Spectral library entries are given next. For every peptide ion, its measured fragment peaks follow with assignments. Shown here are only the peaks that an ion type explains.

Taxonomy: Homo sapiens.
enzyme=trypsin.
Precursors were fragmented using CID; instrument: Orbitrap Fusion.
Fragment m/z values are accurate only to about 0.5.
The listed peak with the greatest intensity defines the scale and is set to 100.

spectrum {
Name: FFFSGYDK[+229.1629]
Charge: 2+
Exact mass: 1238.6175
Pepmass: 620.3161
# M/Z, intensity, assignment
611.36, 100, parent-H2O^2
473.26, 68, y6^2 or y2-H2O
798.40, 63, y5
654.42, 47, y3
376.23, 40, y1
711.32, 34, y4
731.32, 34, b6-H2O
491.21, 32, y2
749.27, 26, b6
295.08, 25, b2
586.14, 23, b5
945.47, 23, y6
267.07, 15, a2
529.15, 12, b4
712.22, 10, y4 isotope
}
Reliability: confident, 99%

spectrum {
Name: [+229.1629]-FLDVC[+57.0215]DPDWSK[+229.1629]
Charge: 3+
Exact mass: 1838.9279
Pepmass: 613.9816
# M/Z, intensity, assignment
689.49, 100, b9^2
463.26, 75, y2
431.40, 58, y5^2
608.18, 48, parent-H2O^3
376.22, 46, y1
605.23, 37, b3
979.43, 34, b6
675.53, 31, y9^2
596.37, 24, b8^2
464.26, 22, y2 isotope
422.36, 14, y5-H2O^2
732.71, 11, b10^2 or y10^2
704.36, 11, b4
1191.55, 10, b8
861.41, 10, y5
864.37, 9, b5
631.31, 5, y3-H2O
538.76, 5, b7^2
862.42, 5, y5 isotope
}
Reliability: confident, 99%